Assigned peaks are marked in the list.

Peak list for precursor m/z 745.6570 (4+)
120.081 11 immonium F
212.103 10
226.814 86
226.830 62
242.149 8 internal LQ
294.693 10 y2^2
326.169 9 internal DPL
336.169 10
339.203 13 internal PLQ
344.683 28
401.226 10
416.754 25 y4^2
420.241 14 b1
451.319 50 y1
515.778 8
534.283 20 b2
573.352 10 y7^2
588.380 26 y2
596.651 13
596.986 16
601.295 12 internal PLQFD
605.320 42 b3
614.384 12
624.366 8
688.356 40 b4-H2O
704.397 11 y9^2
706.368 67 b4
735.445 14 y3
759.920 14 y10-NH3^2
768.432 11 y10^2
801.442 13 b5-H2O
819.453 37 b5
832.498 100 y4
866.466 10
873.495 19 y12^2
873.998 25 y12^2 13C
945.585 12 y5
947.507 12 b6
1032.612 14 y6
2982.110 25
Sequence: [TMTpro]-DNATLQTADPLQFDLSLPFHK[TMTpro] (99%)
Mods: a TMTpro tag on the N-terminus and a TMTpro tag on K21 | Theoretical neutral mass: 2978.5999 Da | Bond coverage: 16 of 20 | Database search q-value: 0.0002 | Source protein: Putative serine/threonine protein phosphatase (Bd2641, Q6MJX5) | Protein positions: 439-459 | Organism: Bdellovibrio bacteriovorus | Neutral mass: 2978.599 Da | Residues the ladder does not order: T7-D9, P10-L11, F13-D14

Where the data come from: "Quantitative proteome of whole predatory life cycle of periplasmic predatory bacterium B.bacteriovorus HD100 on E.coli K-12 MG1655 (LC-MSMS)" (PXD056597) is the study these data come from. Sample origin: Bdellovibrio bacteriovorus HD100. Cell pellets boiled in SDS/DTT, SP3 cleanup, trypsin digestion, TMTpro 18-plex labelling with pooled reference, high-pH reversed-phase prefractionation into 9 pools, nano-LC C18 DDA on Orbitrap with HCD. Sample conditions: strain: HD100 and K-12 MG1655; material: cell pellet; genotype: wild type; medium: Ca/HEPES buffer. Proteolysis was carried out with trypsin. Instrument: Orbitrap Fusion Lumos.